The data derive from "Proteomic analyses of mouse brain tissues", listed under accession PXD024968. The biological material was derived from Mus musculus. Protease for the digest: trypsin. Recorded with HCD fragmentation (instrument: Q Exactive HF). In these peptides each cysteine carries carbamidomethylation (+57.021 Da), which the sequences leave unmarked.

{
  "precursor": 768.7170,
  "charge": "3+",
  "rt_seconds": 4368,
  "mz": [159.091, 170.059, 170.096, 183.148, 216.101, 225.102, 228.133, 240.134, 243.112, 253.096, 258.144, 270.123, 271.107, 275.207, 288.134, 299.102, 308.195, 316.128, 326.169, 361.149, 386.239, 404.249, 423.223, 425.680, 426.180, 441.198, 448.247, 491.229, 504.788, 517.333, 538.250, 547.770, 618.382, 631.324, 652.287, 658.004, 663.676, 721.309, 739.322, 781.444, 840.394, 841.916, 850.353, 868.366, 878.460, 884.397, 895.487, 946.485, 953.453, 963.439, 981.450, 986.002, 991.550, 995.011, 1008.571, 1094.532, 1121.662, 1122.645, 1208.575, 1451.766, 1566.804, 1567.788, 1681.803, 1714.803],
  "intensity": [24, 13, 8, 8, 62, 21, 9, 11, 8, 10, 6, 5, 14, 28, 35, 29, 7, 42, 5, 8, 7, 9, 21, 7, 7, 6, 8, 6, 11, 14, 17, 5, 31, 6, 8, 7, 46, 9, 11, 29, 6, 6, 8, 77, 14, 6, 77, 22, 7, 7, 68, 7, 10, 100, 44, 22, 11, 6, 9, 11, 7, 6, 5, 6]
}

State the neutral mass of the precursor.
2303.129 Da, obtained as 3 × (m/z − 1.00728).

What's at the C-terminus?
K (lysine).

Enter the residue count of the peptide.
Residue count: 20.

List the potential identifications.
WEPPLDDGGSEIINYTLEKK
Confidence in the match: very high, 99%

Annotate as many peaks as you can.
y18++ 995.011 | y7 895.487 | y18+++ 663.676 | y8 1008.571 | b2 316.128 | a2 288.134 | y5 618.382 | y6 781.444 | y2 275.207 | immonium W 159.091 | y17++ 946.485 | internal PPLD 423.223 | internal PPLDD 538.250 | y4 517.333 | y7-NH3 878.460 | internal EK-H2O 240.134 | y9 1121.662 | y8++ 504.788 | y13 1451.766 | y8-NH3 991.550 | y3 404.249 | internal IN 228.133 | y7++ 448.247 | y3-H2O 386.239 | y14 1566.804 | y18-H2O++ 986.002 | internal PPL 308.195 | y17+++ 631.324 | internal PLDD 441.198 | internal EK 258.144 | internal PLD 326.169